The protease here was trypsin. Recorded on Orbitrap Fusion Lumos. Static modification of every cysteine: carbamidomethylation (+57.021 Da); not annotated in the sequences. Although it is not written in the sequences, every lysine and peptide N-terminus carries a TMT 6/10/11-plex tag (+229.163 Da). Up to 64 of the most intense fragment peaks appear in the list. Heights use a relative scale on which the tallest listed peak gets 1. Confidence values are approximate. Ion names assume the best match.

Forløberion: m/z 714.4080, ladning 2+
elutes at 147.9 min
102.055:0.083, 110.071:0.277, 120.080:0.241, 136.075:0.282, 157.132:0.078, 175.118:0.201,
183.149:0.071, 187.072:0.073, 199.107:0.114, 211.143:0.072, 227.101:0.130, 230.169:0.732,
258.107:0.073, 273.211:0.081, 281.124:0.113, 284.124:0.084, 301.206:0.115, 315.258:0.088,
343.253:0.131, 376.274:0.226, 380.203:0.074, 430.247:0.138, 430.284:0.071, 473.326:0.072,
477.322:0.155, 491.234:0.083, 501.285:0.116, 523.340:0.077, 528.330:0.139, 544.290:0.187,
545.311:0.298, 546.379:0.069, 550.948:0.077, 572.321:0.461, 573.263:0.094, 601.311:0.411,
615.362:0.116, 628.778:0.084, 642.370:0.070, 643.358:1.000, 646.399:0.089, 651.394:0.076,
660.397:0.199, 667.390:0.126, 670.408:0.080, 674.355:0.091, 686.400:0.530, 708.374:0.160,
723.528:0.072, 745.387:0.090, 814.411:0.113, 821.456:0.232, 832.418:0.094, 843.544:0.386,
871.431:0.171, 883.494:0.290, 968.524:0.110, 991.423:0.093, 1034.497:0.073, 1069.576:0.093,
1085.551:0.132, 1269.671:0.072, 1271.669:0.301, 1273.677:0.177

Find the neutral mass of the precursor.
Evaluating 2 × (m/z − 1.00728) gives 1426.801 Da.

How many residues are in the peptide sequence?
The peptide has 10 residues.

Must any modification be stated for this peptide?
No, none to report.

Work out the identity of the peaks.
120.080 -> imm. F; 136.075 -> imm. Y; 175.118 -> y1; 230.169 -> whole tag; 315.258 -> a1; 343.253 -> b1; 430.284 -> b2; 545.311 -> b3; 708.374 -> b4; 821.456 -> b5; 883.494 -> y7; 968.524 -> b6; 1069.576 -> b7; 1085.551 -> y9

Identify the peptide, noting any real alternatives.
LSDYLFTLAR, firm

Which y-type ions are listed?
y1, y7 and y9.

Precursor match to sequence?
m/z (calc) = 714.4084; error = -0.6 ppm.

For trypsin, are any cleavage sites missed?
No.

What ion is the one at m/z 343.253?
m/z 343.253, ion b1, the first residue (L), charge 1+.